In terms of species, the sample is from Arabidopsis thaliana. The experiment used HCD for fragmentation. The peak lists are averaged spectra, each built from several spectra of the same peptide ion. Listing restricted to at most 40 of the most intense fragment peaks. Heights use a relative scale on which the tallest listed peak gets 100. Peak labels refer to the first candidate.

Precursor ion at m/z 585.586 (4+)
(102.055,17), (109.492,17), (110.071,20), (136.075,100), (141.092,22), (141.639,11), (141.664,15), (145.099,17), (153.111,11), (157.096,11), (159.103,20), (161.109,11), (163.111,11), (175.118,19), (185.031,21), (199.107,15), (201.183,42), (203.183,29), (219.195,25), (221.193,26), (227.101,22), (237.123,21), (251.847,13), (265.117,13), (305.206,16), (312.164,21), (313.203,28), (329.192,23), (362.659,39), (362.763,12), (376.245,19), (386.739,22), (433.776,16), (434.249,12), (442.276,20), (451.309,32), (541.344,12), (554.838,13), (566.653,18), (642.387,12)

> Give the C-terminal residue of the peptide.
It is arginine (R).

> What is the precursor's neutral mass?
Evaluating 4 × (m/z − 1.00728) gives 2338.315 Da.

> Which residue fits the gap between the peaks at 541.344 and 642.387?
Here the gap is 101.043, a match for threonine (T) with its residue mass of 101.048.

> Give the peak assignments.
y1 at 175.118; y3 at 329.192; y4 at 442.276; y5 at 541.344; y6 at 642.387; b1 at 434.249; b2²⁺ at 433.776; b4²⁺ at 554.838; y3-NH3 at 312.164; imm. E at 102.055; intact tag at 305.206

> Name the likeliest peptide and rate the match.
(+304.21)-EK(+304.21)LEASGC(+57.02)TLTVLPGR [confident]

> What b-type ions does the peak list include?
b1, b2 and b4.

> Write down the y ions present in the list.
y1, y3, y4, y5 and y6.

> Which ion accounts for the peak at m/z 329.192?
The ion at m/z 329.192 is y3, corresponding to the last 3 residues (PGR), charge 1+.